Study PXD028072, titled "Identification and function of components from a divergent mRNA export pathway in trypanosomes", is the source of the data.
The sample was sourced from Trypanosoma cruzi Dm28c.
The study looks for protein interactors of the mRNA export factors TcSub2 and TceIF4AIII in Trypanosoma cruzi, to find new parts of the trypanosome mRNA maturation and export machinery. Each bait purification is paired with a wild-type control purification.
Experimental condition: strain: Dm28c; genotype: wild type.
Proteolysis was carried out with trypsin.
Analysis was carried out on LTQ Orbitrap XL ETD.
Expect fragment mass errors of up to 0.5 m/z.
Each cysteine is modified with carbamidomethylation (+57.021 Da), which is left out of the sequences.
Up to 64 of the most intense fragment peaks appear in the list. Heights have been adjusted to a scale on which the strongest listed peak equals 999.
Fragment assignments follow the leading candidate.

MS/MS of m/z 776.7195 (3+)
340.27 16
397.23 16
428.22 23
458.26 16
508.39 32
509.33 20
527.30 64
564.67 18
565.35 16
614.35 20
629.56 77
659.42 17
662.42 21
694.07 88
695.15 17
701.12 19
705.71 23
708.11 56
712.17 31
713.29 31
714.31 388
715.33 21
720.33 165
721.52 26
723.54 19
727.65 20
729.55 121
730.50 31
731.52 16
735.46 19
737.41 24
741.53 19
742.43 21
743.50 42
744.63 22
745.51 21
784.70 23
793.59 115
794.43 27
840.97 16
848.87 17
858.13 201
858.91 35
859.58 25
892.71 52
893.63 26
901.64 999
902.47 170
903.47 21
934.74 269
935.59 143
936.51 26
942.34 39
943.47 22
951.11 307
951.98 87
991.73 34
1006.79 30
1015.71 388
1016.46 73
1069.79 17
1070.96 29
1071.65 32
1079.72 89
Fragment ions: {"b4": 428.22, "y10++": 629.56, "y11++": 694.07, "y18-H2O+++": 714.31, "y18+++": 720.33, "y12++": 729.55, "b7": 743.50, "b7 isotope": 744.63, "y13++": 793.59, "y14++": 858.13, "y7": 859.58, "y15++": 901.64, "y16++": 951.11, "y8 or y17++": 1015.71, "b10": 1071.65, "y18++": 1079.72}
Proposed peptides: {"GLQEVSEQAEELRAENEQLR": "99%"}
Calculated monoisotopic mass: 2327.1353 Da
Precursor mass error: +0.6 ppm
Matched intensity: 63%
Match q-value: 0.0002
Protein: Flagellar attachment zone protein 1 conserved domain-containing protein (C4B63_49g71, A0A2V2V4Z1)
Organism: Trypanosoma cruzi
Residues whose order the peaks leave open: G1-L2, Q3-E4, E11-R13, A14-R20